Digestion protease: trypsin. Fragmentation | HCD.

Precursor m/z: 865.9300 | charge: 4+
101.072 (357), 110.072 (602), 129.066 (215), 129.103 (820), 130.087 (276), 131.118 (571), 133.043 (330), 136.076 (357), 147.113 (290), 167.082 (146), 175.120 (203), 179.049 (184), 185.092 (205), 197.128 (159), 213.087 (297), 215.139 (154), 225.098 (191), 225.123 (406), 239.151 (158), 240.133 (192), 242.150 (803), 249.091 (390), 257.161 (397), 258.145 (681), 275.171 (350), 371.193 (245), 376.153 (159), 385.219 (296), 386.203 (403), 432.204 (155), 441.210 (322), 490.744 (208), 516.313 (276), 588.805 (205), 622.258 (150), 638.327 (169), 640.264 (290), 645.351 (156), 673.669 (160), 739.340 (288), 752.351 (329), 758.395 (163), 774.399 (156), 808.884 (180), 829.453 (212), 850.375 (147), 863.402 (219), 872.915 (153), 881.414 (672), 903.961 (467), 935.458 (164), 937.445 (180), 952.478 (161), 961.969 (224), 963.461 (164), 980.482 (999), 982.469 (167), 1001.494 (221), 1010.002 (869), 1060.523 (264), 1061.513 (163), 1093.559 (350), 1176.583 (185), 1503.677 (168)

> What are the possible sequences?
#1 IQEASHSQVLTM[Oxidation]TPDYQSHFRTIEELQQK: 0.99

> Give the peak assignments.
y1 = 147.113, y2 = 275.171, y4 = 516.313, y5 = 645.351, y6 = 774.399, y12++ = 758.395, y14++ = 903.961, y16++ = 1010.002, y16+++ = 673.669, y17++ = 1060.523, b2 = 242.150, b3 = 371.193, b8 = 881.414, b8++ = 441.210, b9 = 980.482, b9++ = 490.744, b10 = 1093.559, b25+++ = 982.469, y1-H2O = 129.103, y1-NH3 = 130.087, y2-H2O = 257.161, y2-NH3 = 258.145, y3-H2O = 385.219, y3-NH3 = 386.203, y15-H2O++ = 952.478, y16-NH3++ = 1001.494, b2-NH3 = 225.123, b8-H2O = 863.402, b8-H2O++ = 432.204, b9-NH3 = 963.461, b11-H2O++ = 588.805, PD-CO internal = 185.092, LT-H2O internal = 197.128, PD internal = 213.087, LT internal = 215.139, SH internal = 225.098, TM[Oxidation] internal = 249.091, PDY internal = 376.153, imm(Q) = 101.072, imm(H) = 110.072, imm(Y) = 136.076

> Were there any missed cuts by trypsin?
1 (after R21).

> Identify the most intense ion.
That's b9 at m/z 980.482, in other words the first 9 residues (IQEASHSQV), charge 1+.

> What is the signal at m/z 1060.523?
The signal at m/z 1060.523 is annotated y17++: the last 17 residues (TPDYQSHFRTIEELQQK), charge 2+.